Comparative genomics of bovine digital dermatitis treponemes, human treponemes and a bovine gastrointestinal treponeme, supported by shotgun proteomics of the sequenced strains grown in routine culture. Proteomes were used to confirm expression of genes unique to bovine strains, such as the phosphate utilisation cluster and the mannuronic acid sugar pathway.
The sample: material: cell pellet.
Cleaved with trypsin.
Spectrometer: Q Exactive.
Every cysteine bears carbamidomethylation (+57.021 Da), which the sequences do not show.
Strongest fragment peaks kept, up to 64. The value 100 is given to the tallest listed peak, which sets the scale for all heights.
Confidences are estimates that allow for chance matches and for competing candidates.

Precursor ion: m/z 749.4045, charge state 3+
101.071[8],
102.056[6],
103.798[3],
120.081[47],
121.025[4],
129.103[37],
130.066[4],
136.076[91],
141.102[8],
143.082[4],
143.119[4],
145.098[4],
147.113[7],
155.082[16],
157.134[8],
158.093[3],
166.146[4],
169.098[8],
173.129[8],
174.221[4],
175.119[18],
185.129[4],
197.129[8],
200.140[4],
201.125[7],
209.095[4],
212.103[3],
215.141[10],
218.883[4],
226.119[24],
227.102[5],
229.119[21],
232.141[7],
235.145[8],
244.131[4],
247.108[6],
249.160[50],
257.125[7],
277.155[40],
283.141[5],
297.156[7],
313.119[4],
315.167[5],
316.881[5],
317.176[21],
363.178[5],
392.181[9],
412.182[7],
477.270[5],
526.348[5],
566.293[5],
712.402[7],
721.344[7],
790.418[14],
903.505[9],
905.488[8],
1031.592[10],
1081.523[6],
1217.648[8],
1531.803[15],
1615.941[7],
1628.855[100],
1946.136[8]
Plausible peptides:
- IYVEIPGAADADKINSIIMGR	99%
PTMs: none
Monoisotopic mass: 2245.1777 Da
Precursor error: +6.2 ppm
Intensity explained: 61%
Bond coverage: 10 of 20
Precursor neutral mass: 2245.192 Da
Order taken from the database: I1-Y2, V3-I5, G7-D10, A11-D12, N15-I18
Assignments: 175.119 -> y1 | 232.141 -> y2 | 363.178 -> y3 | 790.418 -> y7 | 903.505 -> y8 | 1031.592 -> y9 | 1217.648 -> y11 | 1531.803 -> y15 | 1628.855 -> y16 | 277.155 -> b2 | 158.093 -> y1-NH3 | 249.160 -> a2 | 143.082 -> internal AA | 155.082 -> internal PG | 173.129 -> internal SI-CO | 201.125 -> internal SI | 226.119 -> internal PGA | 229.119 -> internal VE | 244.131 -> internal DK | 297.156 -> internal PGAA | 315.167 -> internal ADK | 392.181 -> internal YVE | 412.182 -> internal PGAAD | 102.056 -> E immonium | 136.076 -> Y immonium